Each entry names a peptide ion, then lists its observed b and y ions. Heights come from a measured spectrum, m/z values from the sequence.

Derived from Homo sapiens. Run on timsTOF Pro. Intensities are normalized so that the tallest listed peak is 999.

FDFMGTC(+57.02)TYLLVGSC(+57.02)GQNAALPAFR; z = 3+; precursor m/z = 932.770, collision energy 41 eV
[410.171, 877] b3;
[490.277, 999] y4;
[541.212, 405] b4;
[598.233, 575] b5;
[603.361, 547] y5;
[674.398, 782] y6;
[674.825, 905] y13++;
[724.359, 858] y14++;
[745.436, 858] y7;
[859.478, 405] y8;
[960.359, 830] b8;
[987.537, 500] y9;
[1044.558, 858] y10;
[1348.643, 839] y13;
[1447.711, 311] y14

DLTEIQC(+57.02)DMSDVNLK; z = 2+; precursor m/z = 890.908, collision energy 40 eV
[374.240, 633] y3;
[459.209, 311] b4;
[572.293, 462] b5;
[675.367, 578] y6;
[700.351, 391] b6;
[806.408, 296] y7;
[860.382, 316] b7;
[921.435, 999] y8;
[975.409, 306] b8;
[1081.465, 271] y9;
[1209.524, 371] y10;
[1322.608, 251] y11;
[1451.651, 251] y12

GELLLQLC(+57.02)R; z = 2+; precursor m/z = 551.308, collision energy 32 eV
[300.155, 682] b3;
[335.150, 358] y2;
[413.239, 227] b4;
[448.234, 500] y3;
[576.292, 559] y4;
[654.382, 276] b6;
[689.376, 999] y5;
[802.460, 638] y6;
[915.544, 164] y7

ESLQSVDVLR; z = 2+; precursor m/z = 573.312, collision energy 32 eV
[387.271, 333] y3;
[502.298, 395] y4;
[545.257, 420] b5;
[601.367, 166] y5;
[688.399, 999] y6;
[816.457, 974] y7;
[929.541, 283] y8;
[1016.573, 212] y9

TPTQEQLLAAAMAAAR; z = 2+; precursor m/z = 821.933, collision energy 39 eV
[300.155, 972] b3;
[388.230, 999] y4;
[428.214, 540] b4;
[557.257, 780] b5;
[590.308, 622] y6;
[661.345, 616] y7;
[685.315, 322] b6;
[732.382, 972] y8;
[798.399, 459] b7;
[845.466, 301] y9;
[911.483, 329] b8;
[958.550, 766] y10;
[982.520, 637] b9;
[1086.609, 753] y11;
[1124.595, 356] b11;
[1215.651, 322] y12;
[1343.710, 500] y13

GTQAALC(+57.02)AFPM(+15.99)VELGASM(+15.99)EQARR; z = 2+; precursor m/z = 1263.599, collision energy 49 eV
[542.293, 740] b6;
[773.361, 629] b8;
[1263.586, 999] b12;
[1263.611, 592] y11;
[1362.679, 721] y12